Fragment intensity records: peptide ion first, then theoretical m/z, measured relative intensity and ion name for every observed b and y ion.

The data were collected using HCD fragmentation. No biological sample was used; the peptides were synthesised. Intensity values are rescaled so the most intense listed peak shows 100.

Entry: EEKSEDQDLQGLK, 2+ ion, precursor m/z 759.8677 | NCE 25
m/z 630.83 rel_int 100 assignment y(11)^2+
m/z 1132.55 rel_int 85 assignment y(10)
m/z 695.35 rel_int 56 assignment y(12)^2+
m/z 801.45 rel_int 54 assignment y(7)
m/z 718.29 rel_int 37 assignment b(6)
m/z 558.36 rel_int 31 assignment y(5)
m/z 916.47 rel_int 29 assignment y(8)
m/z 317.22 rel_int 27 assignment y(3)
m/z 1045.52 rel_int 23 assignment y(9)
m/z 147.11 rel_int 16 assignment y(1)
m/z 961.37 rel_int 15 assignment b(8)
m/z 673.39 rel_int 14 assignment y(6)
m/z 445.28 rel_int 13 assignment y(4)
m/z 603.26 rel_int 12 assignment b(5)
m/z 387.19 rel_int 11 assignment b(3)
m/z 474.22 rel_int 11 assignment b(4)
m/z 1202.52 rel_int 9 assignment b(10)
m/z 1372.62 rel_int 7 assignment b(12)
m/z 259.09 rel_int 6 assignment b(2)
m/z 260.20 rel_int 6 assignment y(2)
m/z 1260.64 rel_int 6 assignment y(11)
m/z 630.27 rel_int 4 assignment b(11)^2+
m/z 846.35 rel_int 4 assignment b(7)
m/z 1074.46 rel_int 4 assignment b(9)
m/z 1259.54 rel_int 4 assignment b(11)

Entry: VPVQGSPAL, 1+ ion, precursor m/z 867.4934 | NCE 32
m/z 300.19 rel_int 100 assignment y(3)
m/z 568.31 rel_int 70 assignment b(6)
m/z 197.13 rel_int 57 assignment b(2)
m/z 424.26 rel_int 52 assignment b(4)
m/z 481.28 rel_int 31 assignment b(5)
m/z 768.43 rel_int 30 assignment y(8)
m/z 296.20 rel_int 29 assignment b(3)
m/z 387.22 rel_int 19 assignment y(4)
m/z 572.30 rel_int 18 assignment y(6)
m/z 736.40 rel_int 17 assignment b(8)
m/z 203.14 rel_int 5 assignment y(2)
m/z 671.37 rel_int 4 assignment y(7)
m/z 665.36 rel_int 3 assignment b(7)
m/z 444.25 rel_int 2 assignment y(5)

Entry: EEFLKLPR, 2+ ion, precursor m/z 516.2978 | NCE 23
m/z 387.26 rel_int 100 assignment y(6)^2+
m/z 513.35 rel_int 93 assignment y(4)
m/z 385.26 rel_int 61 assignment y(3)
m/z 773.50 rel_int 56 assignment y(6)
m/z 259.09 rel_int 48 assignment b(2)
m/z 406.16 rel_int 48 assignment b(3)
m/z 626.43 rel_int 47 assignment y(5)
m/z 451.78 rel_int 39 assignment y(7)^2+
m/z 272.17 rel_int 34 assignment y(2)
m/z 519.24 rel_int 15 assignment b(4)
m/z 760.42 rel_int 15 assignment b(6)
m/z 647.34 rel_int 7 assignment b(5)
m/z 257.18 rel_int 3 assignment y(4)^2+

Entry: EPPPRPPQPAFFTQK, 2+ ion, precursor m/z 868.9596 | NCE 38
m/z 376.22 rel_int 100 assignment y(3)
m/z 147.11 rel_int 88 assignment y(1)
m/z 804.44 rel_int 77 assignment y(14)^2+
m/z 523.29 rel_int 68 assignment y(4)
m/z 755.91 rel_int 57 assignment y(13)^2+
m/z 275.17 rel_int 55 assignment y(2)
m/z 227.10 rel_int 52 assignment b(2)
m/z 899.47 rel_int 47 assignment b(8)
m/z 838.45 rel_int 41 assignment y(7)
m/z 1413.76 rel_int 40 assignment y(12)
m/z 1510.82 rel_int 40 assignment y(13)
m/z 1160.61 rel_int 23 assignment y(10)
m/z 1316.71 rel_int 20 assignment y(11)
m/z 670.36 rel_int 19 assignment y(5)
m/z 577.31 rel_int 17 assignment b(5)
m/z 1214.63 rel_int 16 assignment b(11)

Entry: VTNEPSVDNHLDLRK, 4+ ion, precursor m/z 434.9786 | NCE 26
m/z 505.77 rel_int 100 assignment y(8)^2+
m/z 555.31 rel_int 88 assignment y(9)^2+
m/z 647.35 rel_int 76 assignment y(11)^2+
m/z 598.82 rel_int 65 assignment y(10)^2+
m/z 431.90 rel_int 39 assignment y(11)^3+
m/z 444.21 rel_int 37 assignment b(4)
m/z 448.26 rel_int 29 assignment y(7)^2+
m/z 416.30 rel_int 28 assignment y(3)
m/z 201.12 rel_int 20 assignment b(2)
m/z 531.32 rel_int 13 assignment y(4)
m/z 644.41 rel_int 12 assignment y(5)
m/z 391.24 rel_int 11 assignment y(6)^2+
m/z 628.29 rel_int 9 assignment b(6)
m/z 541.26 rel_int 8 assignment b(5)
m/z 711.87 rel_int 8 assignment y(12)^2+
m/z 208.65 rel_int 7 assignment y(3)^2+
m/z 370.54 rel_int 7 assignment y(9)^3+
m/z 315.17 rel_int 6 assignment b(3)
m/z 147.11 rel_int 5 assignment y(1)
m/z 781.47 rel_int 3 assignment y(6)
m/z 299.18 rel_int 2 assignment y(7)^3+
m/z 303.21 rel_int 2 assignment y(2)
m/z 512.93 rel_int 2 assignment y(13)^3+
m/z 546.61 rel_int 2 assignment y(14)^3+
m/z 895.51 rel_int 2 assignment y(7)
m/z 1010.54 rel_int 2 assignment y(8)
m/z 261.16 rel_int 1 assignment y(6)^3+
m/z 337.52 rel_int 1 assignment y(8)^3+
m/z 768.89 rel_int 1 assignment y(13)^2+

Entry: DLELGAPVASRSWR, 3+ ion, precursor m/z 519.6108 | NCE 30
m/z 543.79 rel_int 100 assignment y(10)^2+
m/z 600.34 rel_int 85 assignment y(11)^2+
m/z 664.86 rel_int 80 assignment y(12)^2+
m/z 229.12 rel_int 28 assignment b(2)
m/z 479.76 rel_int 27 assignment y(8)^2+
m/z 358.16 rel_int 16 assignment b(3)
m/z 471.24 rel_int 8 assignment b(4)
m/z 515.28 rel_int 8 assignment y(9)^2+
m/z 175.12 rel_int 5 assignment y(1)
m/z 381.70 rel_int 1 assignment y(6)^2+
m/z 958.52 rel_int 1 assignment y(8)